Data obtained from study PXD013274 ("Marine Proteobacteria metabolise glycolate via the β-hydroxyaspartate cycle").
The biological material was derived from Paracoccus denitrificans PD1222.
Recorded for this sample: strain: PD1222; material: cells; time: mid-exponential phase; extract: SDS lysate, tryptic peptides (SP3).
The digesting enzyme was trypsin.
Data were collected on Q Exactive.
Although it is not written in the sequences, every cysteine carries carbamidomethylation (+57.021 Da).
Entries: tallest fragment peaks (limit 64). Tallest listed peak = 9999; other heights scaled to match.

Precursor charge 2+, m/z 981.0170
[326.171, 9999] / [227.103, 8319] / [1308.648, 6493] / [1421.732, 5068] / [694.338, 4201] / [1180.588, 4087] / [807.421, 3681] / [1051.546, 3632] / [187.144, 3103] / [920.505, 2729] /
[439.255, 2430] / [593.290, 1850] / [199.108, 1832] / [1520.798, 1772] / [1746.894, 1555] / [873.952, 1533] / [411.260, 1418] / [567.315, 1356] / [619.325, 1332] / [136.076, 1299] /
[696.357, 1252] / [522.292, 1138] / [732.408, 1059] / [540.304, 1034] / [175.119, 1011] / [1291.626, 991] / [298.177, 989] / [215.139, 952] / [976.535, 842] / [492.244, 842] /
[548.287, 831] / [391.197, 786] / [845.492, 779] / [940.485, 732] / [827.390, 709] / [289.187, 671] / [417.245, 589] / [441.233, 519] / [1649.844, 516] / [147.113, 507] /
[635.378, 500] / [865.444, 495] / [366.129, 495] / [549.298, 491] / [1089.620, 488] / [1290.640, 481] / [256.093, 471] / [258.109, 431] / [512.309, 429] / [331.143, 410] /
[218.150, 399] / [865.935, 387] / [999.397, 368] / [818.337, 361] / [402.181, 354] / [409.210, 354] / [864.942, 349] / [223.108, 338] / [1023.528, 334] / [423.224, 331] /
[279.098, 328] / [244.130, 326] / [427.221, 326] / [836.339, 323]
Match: TLPEVIQEMLLTTTSER
Confidence in the match: confident, 99%
Molecular formula: C84H145N21O30S | Theoretical neutral mass: 1960.0187 Da | Intensity explained: 80% | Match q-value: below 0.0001 | From protein: Sulfate adenylyltransferase subunit 2 (cysD, A1BAB5) | Stretches of unproven order: T1-L2, S15-E16
Annotated peaks:
[326.171, 9999] (internal PEV) / [227.103, 8319] (internal PE) / [1308.648, 6493] (y11) / [1421.732, 5068] (y12) / [694.338, 4201] (y6) / [1180.588, 4087] (y10) / [807.421, 3681] (y7) / [1051.546, 3632] (y9) / [187.144, 3103] (a2) / [920.505, 2729] (y8) /
[439.255, 2430] (internal LPEV) / [593.290, 1850] (y5) / [199.108, 1832] (internal PE-CO) / [1520.798, 1772] (y13) / [1746.894, 1555] (y15) / [873.952, 1533] (y15^2) / [411.260, 1418] (?) / [567.315, 1356] (internal PEVIQ) / [619.325, 1332] (?) / [136.076, 1299] (?) /
[696.357, 1252] (internal PEVIQE) / [522.292, 1138] (b5-H2O) / [732.408, 1059] (?) / [540.304, 1034] (b5) / [175.119, 1011] (y1) / [1291.626, 991] (y11-NH3) / [298.177, 989] (?) / [215.139, 952] (b2) / [976.535, 842] (?) / [492.244, 842] (y4) /
[548.287, 831] (?) / [391.197, 786] (y3) / [845.492, 779] (?) / [940.485, 732] (?) / [827.390, 709] (?) / [289.187, 671] (?) / [417.245, 589] (?) / [441.233, 519] (b4) / [1649.844, 516] (y14) / [147.113, 507] (?) /
[635.378, 500] (b6-H2O) / [865.444, 495] (y15-NH3^2) / [366.129, 495] (?) / [549.298, 491] (?) / [1089.620, 488] (?) / [1290.640, 481] (y11-H2O) / [256.093, 471] (?) / [258.109, 431] (?) / [512.309, 429] (a5) / [331.143, 410] (?) /
[218.150, 399] (?) / [865.935, 387] (?) / [999.397, 368] (?) / [818.337, 361] (?) / [402.181, 354] (?) / [409.210, 354] (?) / [864.942, 349] (y15-H2O^2) / [223.108, 338] (?) / [1023.528, 334] (b9-H2O) / [423.224, 331] (b4-H2O) /
[279.098, 328] (?) / [244.130, 326] (?) / [427.221, 326] (?) / [836.339, 323] (?)
Likely interfering peptide: EAGFDGTSAYAGESYDASALMLLAMQAAK/3 at m/z 980.45, with y1 147.113, y2 218.150, b3 258.109, y3 289.187, y4 417.245, y5 548.287, y6 619.325, y7 732.408, b9 836.339, y8 845.492, y9 976.535, y10 1089.620